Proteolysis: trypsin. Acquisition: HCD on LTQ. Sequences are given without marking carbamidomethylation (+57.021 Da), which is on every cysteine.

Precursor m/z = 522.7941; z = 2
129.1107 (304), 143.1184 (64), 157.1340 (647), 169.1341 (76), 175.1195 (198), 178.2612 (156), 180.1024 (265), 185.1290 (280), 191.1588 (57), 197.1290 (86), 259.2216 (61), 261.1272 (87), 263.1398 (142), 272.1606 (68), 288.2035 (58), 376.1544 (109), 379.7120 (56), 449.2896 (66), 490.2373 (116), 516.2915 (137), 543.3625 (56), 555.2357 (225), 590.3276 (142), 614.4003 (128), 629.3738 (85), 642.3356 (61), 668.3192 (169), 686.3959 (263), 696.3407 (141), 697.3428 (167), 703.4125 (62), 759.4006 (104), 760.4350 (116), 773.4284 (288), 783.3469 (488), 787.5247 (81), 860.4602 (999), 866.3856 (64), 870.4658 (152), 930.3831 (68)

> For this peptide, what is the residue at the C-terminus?
Arginine [R].

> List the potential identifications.
ALSSGLNNIR
Confidence: 0.99

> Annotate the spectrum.
175.12: y(1), 288.20: y(2), 516.29: y(4), 629.37: y(5), 686.40: y(6), 773.43: y(7), 860.46: y(8), 185.13: b(2), 272.16: b(3), 870.47: b(9), 157.13: a(2)
Probably mixed in: LM[+15.9949]DLGCYR/2 at m/z 522.24, with 261.13: b(2), 376.15: b(3), 555.24: y(4), 668.32: y(5), 783.35: y(6), 930.38: y(7)